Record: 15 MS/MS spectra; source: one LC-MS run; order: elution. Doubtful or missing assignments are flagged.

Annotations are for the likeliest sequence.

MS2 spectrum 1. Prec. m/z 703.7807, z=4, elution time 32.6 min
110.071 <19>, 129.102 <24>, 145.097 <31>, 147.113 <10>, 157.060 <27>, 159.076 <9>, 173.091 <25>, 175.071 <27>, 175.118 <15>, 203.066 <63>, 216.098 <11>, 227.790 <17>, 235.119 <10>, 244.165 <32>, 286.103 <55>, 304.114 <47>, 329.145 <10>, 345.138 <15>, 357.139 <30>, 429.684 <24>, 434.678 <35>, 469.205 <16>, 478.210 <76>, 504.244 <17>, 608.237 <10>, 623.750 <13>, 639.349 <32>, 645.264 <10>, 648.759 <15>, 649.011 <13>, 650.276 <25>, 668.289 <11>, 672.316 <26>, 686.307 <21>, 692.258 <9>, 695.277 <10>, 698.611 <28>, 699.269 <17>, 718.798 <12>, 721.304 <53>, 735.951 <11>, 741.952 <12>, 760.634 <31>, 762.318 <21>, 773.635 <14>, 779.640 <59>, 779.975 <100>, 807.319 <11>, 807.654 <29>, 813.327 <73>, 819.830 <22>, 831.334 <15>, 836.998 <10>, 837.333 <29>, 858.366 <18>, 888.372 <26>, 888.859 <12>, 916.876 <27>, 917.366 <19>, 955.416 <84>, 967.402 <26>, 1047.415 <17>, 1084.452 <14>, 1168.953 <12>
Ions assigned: 779.975 = y21+++ M+1; 955.416 = y8; 478.210 = y8++; 813.327 = y22+++; 203.066 = b2; 779.640 = y21+++; 286.103 = b3-H2O; 721.304 = y6; 304.114 = b3; 760.634 = y20+++; 145.097 = internal TA-CO; 357.139 = b4-H2O; 837.333 = y23+++ M+1; 698.611 = y18+++; 916.876 = y16++; 175.071 = a2; 967.402 = y17++; 888.372 = y15++; 173.091 = internal TA; 650.276 = y11++; 429.684 = y7++; 819.830 = y14++; 762.318 = y13++; 110.071 = Imm-H; 858.366 = y7; 1047.415 = y18++; 504.244 = y4; 699.269 = p-H2O++++; 469.205 = y8-H2O++; 175.118 = y1; 345.138 = internal SQE; 1084.452 = y9; 1168.953 = y21++; 718.798 = y12++; 216.098 = internal SQ; 836.998 = y23+++; 235.119 = internal PH; 645.264 = y17+++; 159.076 = internal TG
Suggested sequence: SDTATGGEC[Carbamidomethyl]TGHDSHSQEPHGC[Carbamidomethyl]SNQR - 0.99
Share of listed intensity explained: 73%
Bond coverage: 19 of 25

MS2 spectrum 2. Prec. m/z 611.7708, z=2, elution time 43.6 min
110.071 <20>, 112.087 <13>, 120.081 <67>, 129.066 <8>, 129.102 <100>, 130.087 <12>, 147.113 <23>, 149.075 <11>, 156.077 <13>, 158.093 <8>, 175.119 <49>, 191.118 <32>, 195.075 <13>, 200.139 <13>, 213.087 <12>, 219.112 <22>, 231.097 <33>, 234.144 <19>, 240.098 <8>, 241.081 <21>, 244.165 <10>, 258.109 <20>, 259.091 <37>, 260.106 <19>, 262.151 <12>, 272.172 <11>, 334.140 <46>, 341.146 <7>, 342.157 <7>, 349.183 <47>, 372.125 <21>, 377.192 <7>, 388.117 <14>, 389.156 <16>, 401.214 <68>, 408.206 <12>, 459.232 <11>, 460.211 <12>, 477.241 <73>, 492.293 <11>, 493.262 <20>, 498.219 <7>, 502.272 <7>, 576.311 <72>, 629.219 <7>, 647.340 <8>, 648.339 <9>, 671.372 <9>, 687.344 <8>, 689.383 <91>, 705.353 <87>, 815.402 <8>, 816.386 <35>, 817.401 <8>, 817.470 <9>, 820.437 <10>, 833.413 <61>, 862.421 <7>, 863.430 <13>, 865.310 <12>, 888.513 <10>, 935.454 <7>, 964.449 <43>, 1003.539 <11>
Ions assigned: 705.353 = y6; 477.241 = y4; 576.311 = y5; 833.413 = y7; 175.119 = y1; 349.183 = y3; 964.449 = y8; 259.091 = b2; 816.386 = y7-NH3; 231.097 = a2; 372.125 = b3-H2O; 241.081 = b2-H2O; 258.109 = internal QE; 260.106 = internal MQ; 112.087 = Imm-R-NH3; 460.211 = y4-NH3; 262.151 = y2; 408.206 = y7-H2O++; 459.232 = y4-H2O; 240.098 = internal QE-H2O; 687.344 = y6-H2O; 815.402 = y7-H2O; 158.093 = y1-NH3; 629.219 = b5-H2O
Suggested sequence: Q[Deamidated]EMQEVQSSR - 0.85; else QEMQEVQSSR selected as M+1 - 0.10
The extra dalton could be deamidation or an isotope peak.
Share of listed intensity explained: 47%
Bond coverage: 8 of 9

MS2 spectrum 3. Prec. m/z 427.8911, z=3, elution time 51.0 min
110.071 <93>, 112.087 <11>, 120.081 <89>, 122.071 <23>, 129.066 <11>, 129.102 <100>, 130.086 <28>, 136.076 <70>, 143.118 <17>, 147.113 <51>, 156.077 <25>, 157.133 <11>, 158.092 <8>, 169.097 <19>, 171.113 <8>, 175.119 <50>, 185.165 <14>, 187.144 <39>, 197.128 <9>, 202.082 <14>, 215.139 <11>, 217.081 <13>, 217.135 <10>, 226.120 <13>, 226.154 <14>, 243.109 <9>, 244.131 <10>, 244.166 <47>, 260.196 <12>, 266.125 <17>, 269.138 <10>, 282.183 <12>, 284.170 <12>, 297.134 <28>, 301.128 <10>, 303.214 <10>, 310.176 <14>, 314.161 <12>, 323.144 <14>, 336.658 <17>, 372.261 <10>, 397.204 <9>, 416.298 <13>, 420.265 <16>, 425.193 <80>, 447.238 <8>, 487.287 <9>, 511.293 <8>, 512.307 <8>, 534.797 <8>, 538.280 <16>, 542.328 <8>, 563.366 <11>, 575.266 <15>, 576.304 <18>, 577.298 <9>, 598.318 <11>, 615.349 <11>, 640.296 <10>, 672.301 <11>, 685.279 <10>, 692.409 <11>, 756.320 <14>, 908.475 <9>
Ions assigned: 120.081 = Imm-F; 175.119 = y1; 416.298 = y3; 226.120 = b2-H2O; 112.087 = Imm-R-NH3; 563.366 = y4; 692.409 = y5; 303.214 = y2; 244.131 = b2; 908.475 = y7; 158.092 = y1-NH3
Suggested sequence: KDESEEFLKR selected as M+1 - 0.95
Share of listed intensity explained: 18%
Bond coverage: 7 of 9

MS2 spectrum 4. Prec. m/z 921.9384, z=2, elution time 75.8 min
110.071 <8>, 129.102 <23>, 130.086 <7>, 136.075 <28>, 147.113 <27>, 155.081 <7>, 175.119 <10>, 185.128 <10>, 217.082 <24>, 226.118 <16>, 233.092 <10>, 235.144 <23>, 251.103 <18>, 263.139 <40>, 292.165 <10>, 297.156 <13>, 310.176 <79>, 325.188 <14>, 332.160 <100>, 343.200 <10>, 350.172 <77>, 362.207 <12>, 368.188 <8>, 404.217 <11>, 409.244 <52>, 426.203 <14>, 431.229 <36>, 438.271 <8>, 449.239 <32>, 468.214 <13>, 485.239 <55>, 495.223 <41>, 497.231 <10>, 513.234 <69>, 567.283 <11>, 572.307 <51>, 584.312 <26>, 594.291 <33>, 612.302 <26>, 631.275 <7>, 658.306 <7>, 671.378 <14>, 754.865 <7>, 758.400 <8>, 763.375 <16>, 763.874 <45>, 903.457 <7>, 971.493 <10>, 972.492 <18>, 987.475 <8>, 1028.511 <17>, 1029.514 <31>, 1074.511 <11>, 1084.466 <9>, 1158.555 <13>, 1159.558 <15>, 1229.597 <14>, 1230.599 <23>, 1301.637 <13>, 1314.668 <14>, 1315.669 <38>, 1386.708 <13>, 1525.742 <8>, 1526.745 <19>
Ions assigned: 485.239 = y9-H2O++; 147.113 = y1; 129.102 = y1-H2O; 1074.511 = y10; 987.475 = y9; 110.071 = Imm-H; 130.086 = y1-NH3
Suggested sequence: SALPDHFSPENVNDTAK selected as M+1 - 0.45; else VESDPRYKAVDSSSM[Oxidation]R - 0.05
More than one peptide fits the precursor and some of the fragments.

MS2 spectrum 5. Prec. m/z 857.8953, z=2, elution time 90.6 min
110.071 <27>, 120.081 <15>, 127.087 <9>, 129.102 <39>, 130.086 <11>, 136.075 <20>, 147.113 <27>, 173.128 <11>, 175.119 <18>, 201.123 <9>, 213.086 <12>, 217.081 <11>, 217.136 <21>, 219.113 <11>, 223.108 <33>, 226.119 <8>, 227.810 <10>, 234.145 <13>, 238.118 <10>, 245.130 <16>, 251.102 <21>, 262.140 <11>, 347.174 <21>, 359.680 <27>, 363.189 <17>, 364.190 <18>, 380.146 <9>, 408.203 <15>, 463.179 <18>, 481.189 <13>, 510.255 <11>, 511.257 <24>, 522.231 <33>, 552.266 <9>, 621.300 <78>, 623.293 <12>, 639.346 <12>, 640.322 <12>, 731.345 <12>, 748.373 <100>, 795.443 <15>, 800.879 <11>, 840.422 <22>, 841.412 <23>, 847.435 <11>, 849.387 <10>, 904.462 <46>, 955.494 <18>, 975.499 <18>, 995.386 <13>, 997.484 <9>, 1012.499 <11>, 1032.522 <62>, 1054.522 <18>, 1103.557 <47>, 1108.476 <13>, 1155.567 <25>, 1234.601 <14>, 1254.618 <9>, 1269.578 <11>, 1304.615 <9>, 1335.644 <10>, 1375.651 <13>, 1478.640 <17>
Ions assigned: 748.373 = y7; 1032.522 = y11; 1103.557 = y12; 904.462 = y9; 223.108 = a2; 251.102 = b2; 136.075 = Imm-Y; 463.179 = b4-H2O; 175.119 = y1; 975.499 = y10; 120.081 = Imm-F; 1234.601 = y13; 481.189 = b4; 731.345 = y7-NH3; 847.435 = y8; 849.387 = p-NH3++; 1335.644 = y14; 380.146 = b3
Suggested sequence: SYETMAGAGVPFSANGR - 0.99
Share of listed intensity explained: 38%
Bond coverage: 10 of 16

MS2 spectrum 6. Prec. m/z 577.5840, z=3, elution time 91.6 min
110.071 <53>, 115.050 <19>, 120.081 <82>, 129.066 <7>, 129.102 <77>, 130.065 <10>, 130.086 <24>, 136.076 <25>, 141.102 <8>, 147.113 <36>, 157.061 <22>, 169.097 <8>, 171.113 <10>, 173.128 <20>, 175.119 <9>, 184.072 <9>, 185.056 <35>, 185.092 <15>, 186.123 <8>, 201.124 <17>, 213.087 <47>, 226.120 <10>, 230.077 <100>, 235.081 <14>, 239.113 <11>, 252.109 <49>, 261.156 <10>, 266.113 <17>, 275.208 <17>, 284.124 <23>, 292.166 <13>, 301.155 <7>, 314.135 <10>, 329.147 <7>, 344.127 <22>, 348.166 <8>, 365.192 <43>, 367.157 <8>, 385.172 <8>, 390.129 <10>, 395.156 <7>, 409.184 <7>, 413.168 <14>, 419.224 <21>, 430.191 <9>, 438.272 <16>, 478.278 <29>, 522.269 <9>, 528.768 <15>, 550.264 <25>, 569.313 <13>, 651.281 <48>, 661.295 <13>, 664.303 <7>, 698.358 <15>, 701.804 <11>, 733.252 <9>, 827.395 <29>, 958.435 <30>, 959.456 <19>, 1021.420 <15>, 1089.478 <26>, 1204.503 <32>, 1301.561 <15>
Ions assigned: 230.077 = b2; 129.102 = y1-H2O; 651.281 = y10++; 147.113 = y1; 1204.503 = y9; 958.435 = y7; 827.395 = y6; 1089.478 = y8; 136.076 = Imm-Y; 130.086 = y1-NH3; 344.127 = internal PDM; 275.208 = y2; 438.272 = y3; 698.358 = y5; 1301.561 = y10; 413.168 = b4-NH3; 569.313 = y4; 701.804 = y11++; 314.135 = internal TPD; 430.191 = b4; 733.252 = internal PDMMEE; 329.147 = b3
Suggested sequence: NN[Deamidated]VTPDMMEEMYKK - 0.90; else N[Deamidated]NVTPDMMEEMYKK - 0.10
The site of the modification is ambiguous.
Share of listed intensity explained: 43%
Bond coverage: 12 of 13

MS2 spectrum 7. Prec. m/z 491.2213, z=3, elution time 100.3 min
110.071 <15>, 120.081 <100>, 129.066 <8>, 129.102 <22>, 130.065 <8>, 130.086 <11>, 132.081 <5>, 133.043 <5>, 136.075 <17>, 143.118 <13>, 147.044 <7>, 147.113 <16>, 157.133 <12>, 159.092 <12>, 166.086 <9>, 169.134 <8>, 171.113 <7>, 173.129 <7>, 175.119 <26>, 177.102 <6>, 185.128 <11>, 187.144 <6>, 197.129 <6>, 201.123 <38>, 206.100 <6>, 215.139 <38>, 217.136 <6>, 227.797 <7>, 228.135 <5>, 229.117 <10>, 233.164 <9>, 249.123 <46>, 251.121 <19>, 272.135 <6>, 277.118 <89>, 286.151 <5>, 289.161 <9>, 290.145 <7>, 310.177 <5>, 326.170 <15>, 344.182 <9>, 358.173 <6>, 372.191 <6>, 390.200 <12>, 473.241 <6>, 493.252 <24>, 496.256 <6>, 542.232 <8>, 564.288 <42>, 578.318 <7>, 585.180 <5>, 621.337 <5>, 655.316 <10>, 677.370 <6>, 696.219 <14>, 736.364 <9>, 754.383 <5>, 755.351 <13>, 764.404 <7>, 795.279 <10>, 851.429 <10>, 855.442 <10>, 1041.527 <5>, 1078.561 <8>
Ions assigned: 120.081 = Imm-F; 564.288 = y5; 175.119 = y1; 493.252 = y4; 696.219 = b7; 795.279 = b8; 289.161 = y2; 129.066 = b2; 677.370 = y6; 272.135 = y2-NH3; 228.135 = b3
Suggested sequence: GAVSAEQVIAGFNR, carrying an iron(III) ion in place of three protons (+52.911 Da) at an undetermined site - 0.90

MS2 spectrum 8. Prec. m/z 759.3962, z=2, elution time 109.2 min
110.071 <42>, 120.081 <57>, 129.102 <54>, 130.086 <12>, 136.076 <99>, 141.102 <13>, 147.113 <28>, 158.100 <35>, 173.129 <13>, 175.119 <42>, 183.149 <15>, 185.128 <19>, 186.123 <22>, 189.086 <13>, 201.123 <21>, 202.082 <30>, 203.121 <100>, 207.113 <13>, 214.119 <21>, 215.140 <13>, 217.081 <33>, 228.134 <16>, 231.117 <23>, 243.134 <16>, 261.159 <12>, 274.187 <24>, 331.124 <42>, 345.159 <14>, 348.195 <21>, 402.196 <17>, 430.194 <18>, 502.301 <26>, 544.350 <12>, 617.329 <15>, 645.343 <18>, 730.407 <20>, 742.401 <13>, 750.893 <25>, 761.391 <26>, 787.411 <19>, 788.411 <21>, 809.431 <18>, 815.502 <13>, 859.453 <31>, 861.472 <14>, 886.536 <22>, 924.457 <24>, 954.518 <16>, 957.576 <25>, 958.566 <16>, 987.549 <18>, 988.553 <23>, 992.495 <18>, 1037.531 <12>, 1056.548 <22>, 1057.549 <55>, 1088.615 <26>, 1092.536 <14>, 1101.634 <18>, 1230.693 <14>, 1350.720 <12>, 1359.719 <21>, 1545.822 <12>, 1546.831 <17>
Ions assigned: 129.102 = y1-H2O; 331.124 = b3; 217.081 = b2; 147.113 = y1; 1088.615 = y11; 750.893 = p-NH3++; 957.576 = y10; 886.536 = y9; 430.194 = b4; 402.196 = a4; 815.502 = y8; 189.086 = a2; 130.086 = y1-NH3; 544.350 = y5
Suggested sequence: SQ[Deamidated]NVMAAASIANIVK - 0.90
Share of listed intensity explained: 22%
Bond coverage: 8 of 14

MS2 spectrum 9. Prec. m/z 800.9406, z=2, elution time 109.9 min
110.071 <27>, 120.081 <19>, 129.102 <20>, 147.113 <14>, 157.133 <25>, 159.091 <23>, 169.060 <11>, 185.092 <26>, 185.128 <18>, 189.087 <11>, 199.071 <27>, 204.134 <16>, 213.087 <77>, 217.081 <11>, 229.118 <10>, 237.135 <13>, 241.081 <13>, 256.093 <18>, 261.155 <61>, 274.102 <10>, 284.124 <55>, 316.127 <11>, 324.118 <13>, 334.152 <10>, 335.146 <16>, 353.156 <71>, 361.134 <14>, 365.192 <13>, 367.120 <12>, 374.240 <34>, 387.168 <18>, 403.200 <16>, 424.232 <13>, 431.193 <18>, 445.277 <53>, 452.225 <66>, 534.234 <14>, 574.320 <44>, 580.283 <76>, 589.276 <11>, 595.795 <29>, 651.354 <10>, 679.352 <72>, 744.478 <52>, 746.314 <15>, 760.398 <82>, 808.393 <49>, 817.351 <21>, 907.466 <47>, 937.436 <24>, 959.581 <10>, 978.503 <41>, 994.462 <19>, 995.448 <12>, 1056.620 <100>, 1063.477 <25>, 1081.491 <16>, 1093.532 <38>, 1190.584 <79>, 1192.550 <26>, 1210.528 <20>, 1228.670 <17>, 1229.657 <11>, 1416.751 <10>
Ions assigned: 1056.620 = y9; 744.478 = y6; 157.133 = a2; 937.436 = b10-NH3; 120.081 = Imm-F; 185.128 = b2; 1228.670 = y11; 1416.751 = y13
Suggested sequence: ALSTGDPSQPVLLFR - 0.80

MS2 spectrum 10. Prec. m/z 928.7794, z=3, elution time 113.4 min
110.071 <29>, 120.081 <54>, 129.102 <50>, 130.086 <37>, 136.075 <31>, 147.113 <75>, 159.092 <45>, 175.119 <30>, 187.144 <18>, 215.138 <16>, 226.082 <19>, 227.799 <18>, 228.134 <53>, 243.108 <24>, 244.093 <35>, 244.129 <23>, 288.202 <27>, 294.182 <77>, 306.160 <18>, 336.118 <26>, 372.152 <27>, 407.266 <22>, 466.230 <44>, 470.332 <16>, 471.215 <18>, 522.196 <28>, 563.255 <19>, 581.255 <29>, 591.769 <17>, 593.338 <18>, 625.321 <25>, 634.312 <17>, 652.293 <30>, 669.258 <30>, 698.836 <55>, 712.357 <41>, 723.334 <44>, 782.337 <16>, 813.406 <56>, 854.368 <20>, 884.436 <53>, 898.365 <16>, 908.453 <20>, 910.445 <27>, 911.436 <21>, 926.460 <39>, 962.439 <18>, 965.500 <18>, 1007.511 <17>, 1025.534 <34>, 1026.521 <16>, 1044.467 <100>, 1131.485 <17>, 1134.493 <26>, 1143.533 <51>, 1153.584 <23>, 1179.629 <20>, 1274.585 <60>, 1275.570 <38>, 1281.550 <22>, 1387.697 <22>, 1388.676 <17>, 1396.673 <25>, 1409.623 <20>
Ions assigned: 1044.467 = y9; 147.113 = y1; 1274.585 = y11; 813.406 = y7; 884.436 = y8; 228.134 = internal VQ; 1143.533 = y10; 129.102 = y1-H2O; 723.334 = b7-NH3; 466.230 = b5-NH3; 712.357 = y6; 926.460 = b9; 130.086 = y1-NH3; 244.093 = internal NE; 1025.534 = b10; 136.075 = Imm-Y; 372.152 = internal NQE; 1396.673 = b13; 625.321 = y5; 243.108 = internal NQ; 1153.584 = b11; 908.453 = b9-H2O; 226.082 = internal NE-H2O; 187.144 = a2; 1007.511 = b10-H2O; 215.138 = b2
Suggested sequence: TLGPNQESVVQNEIMVC[Carbamidomethyl]ATSTDYVK selected as M+1 - 0.99
Share of listed intensity explained: 51%
Bond coverage: 13 of 24

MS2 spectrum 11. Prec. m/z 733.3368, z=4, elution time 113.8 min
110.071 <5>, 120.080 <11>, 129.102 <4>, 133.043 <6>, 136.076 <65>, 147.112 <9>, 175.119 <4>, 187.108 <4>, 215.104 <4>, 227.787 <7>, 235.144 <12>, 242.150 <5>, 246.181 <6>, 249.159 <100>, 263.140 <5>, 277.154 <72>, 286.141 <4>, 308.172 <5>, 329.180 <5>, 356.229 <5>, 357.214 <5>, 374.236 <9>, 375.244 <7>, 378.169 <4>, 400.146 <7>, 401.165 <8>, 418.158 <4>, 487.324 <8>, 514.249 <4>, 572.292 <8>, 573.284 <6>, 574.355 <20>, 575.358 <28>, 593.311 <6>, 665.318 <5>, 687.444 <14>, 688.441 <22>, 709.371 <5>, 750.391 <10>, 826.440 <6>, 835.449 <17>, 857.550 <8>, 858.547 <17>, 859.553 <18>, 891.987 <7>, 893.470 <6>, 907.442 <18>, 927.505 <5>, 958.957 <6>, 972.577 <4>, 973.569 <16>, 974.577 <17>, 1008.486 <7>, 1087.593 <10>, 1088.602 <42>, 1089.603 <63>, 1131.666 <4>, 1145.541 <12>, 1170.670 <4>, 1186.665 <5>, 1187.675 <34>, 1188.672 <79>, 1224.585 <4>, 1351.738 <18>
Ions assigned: none
Suggested sequence: no reliable match

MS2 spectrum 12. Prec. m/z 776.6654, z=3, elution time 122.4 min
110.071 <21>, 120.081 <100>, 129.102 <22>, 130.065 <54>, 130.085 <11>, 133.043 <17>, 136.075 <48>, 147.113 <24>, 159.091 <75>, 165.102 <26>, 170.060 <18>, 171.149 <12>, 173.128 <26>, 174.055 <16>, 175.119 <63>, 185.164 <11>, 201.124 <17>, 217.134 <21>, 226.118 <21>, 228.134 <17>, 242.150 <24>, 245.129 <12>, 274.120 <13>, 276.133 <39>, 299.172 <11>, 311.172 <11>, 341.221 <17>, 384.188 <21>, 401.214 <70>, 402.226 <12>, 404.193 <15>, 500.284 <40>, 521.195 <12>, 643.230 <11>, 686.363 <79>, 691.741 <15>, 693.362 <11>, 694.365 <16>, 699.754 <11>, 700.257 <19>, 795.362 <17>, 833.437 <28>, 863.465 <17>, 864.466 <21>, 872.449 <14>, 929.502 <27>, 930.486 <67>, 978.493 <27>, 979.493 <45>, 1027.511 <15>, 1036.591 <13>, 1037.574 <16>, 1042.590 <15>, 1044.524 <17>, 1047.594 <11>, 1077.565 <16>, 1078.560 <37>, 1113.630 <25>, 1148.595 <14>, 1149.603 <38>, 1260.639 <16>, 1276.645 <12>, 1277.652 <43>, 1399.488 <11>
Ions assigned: 120.081 = Imm-F; 686.363 = y5; 159.091 = Imm-W; 401.214 = y3; 930.486 = y7; 175.119 = y1; 500.284 = y4; 833.437 = y6; 242.150 = b3; 384.188 = y3-NH3; 1044.524 = y8; 133.043 = Imm-C(cam); 1027.511 = y8-NH3
Suggested sequence: GAIC[Carbamidomethyl]VFPQNEDNPFWVPER plus an iron(III) ion in place of three protons (+52.911 Da), site not determined - 0.40

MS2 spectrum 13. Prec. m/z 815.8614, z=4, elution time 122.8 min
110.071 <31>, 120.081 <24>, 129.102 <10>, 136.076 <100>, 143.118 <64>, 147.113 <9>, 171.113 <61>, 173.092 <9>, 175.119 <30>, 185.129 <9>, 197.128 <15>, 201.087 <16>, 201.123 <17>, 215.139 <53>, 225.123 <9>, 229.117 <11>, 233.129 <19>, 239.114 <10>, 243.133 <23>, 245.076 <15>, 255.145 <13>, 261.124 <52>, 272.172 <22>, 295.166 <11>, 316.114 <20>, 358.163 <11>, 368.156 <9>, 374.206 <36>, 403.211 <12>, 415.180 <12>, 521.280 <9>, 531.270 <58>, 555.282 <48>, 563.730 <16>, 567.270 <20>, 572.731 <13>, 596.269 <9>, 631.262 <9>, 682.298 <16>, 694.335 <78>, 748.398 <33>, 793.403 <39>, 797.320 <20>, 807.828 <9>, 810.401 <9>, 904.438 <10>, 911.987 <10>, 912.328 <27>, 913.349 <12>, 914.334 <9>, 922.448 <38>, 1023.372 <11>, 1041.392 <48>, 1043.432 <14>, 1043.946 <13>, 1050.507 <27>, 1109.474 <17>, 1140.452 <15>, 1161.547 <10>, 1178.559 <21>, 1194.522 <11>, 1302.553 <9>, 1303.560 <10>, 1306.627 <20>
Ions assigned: 136.076 = Imm-Y; 694.335 = y6; 143.118 = a2; 171.113 = b2; 531.270 = y5; 215.139 = internal LE-CO; 793.403 = y7; 922.448 = y8; 175.119 = y1; 1050.507 = y9; 243.133 = internal LE; 272.172 = y2; 1178.559 = y10; 316.114 = internal AED; 1306.627 = y11; 1109.474 = y19++; 201.087 = internal AE; 245.076 = internal ED; 255.145 = y2-NH3; 415.180 = b4; 403.211 = y3; 1194.522 = y21++; 358.163 = internal EDL; 229.117 = y4-NH3++; 1161.547 = y10-NH3; 904.438 = y8-H2O; 225.123 = internal LE-H2O; 173.092 = internal AE-CO
Suggested sequence: VAEDLESEGLM[Oxidation]AEEVQAVQQQEVYGAMPR + a calcium ion in place of two protons (+37.947 Da) (site open) - 0.90

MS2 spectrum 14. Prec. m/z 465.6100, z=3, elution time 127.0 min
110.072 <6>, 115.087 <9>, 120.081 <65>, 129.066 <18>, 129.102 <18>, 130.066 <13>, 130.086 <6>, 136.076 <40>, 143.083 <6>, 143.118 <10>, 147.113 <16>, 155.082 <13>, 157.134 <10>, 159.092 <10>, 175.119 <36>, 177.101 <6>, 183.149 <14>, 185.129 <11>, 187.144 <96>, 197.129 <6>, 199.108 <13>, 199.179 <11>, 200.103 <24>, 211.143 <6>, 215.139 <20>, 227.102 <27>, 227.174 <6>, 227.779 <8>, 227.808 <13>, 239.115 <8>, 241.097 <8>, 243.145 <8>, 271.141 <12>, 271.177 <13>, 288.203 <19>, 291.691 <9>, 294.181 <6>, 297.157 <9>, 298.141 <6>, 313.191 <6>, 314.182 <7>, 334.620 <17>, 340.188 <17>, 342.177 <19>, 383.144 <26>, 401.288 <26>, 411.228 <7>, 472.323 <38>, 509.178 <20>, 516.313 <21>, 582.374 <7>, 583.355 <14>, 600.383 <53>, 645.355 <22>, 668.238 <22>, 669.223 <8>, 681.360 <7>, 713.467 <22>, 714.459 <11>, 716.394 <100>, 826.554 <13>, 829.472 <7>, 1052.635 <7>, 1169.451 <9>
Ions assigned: 600.383 = y5; 472.323 = y4; 175.119 = y1; 401.288 = y3; 200.103 = b3; 713.467 = y6; 342.177 = b5; 288.203 = y2; 129.066 = b2; 340.188 = internal PEL; 583.355 = y5-NH3; 271.177 = y2-NH3; 826.554 = y7; 271.141 = b4; 243.145 = a4; 314.182 = a5; 681.360 = b8; 298.141 = internal APE
Suggested sequence: AGAAAPELLQALLR selected as M+1 - 0.99
Share of listed intensity explained: 31%
Bond coverage: 11 of 13

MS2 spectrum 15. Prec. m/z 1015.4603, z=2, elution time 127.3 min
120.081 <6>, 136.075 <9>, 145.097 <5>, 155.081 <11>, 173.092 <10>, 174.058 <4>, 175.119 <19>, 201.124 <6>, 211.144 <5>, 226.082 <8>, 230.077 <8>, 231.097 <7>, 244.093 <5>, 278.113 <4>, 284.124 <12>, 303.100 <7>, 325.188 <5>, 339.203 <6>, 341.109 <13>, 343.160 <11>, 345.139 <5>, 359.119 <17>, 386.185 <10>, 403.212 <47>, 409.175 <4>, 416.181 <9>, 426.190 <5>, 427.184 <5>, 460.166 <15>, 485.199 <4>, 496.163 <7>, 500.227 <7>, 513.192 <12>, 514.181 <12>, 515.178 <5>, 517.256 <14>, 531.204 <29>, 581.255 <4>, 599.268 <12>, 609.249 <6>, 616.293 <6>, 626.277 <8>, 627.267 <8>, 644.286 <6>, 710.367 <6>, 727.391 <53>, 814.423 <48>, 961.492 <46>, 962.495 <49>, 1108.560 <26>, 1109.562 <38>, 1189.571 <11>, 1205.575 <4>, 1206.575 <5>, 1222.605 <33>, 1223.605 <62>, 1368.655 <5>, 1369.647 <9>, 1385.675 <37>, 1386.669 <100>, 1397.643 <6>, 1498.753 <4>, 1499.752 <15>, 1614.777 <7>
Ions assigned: 727.391 = y6; 962.495 = y8 M+1; 814.423 = y7; 403.212 = y3; 961.492 = y8; 531.204 = b5; 1108.560 = y9; 175.119 = y1; 359.119 = internal END; 460.166 = internal TEND; 517.256 = y4; 341.109 = internal END-H2O; 284.124 = b3-H2O; 513.192 = b5-H2O; 514.181 = b5-NH3; 155.081 = b2-H2O; 343.160 = internal NDI; 173.092 = b2; 386.185 = y3-NH3; 416.181 = b4; 136.075 = Imm-Y; 230.077 = internal ND; 627.267 = b6-NH3; 626.277 = b6-H2O; 226.082 = internal EN-H2O; 500.227 = y4-NH3; 231.097 = internal TE; 1614.777 = y13; 120.081 = Imm-F; 616.293 = a6; 644.286 = b6; 710.367 = y6-NH3; 145.097 = a2; 1206.575 = y10-H2O M+1; 244.093 = internal EN; 345.139 = internal TEN; 211.144 = internal PL; 325.188 = internal PLN; 1205.575 = y10-H2O
Suggested sequence: ATENDIYN[Deamidated]FFSPLNPMR - 0.50; else ATENDIYNFFSPLNPMR selected as M+1 - 0.35
The extra dalton could be deamidation or an isotope peak.

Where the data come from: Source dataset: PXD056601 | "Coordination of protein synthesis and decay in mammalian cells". Sample source (organism): Mus musculus. Cleavage enzyme: trypsin. Mass spectrometer: Orbitrap Exploris 480. Fragmentation method: HCD.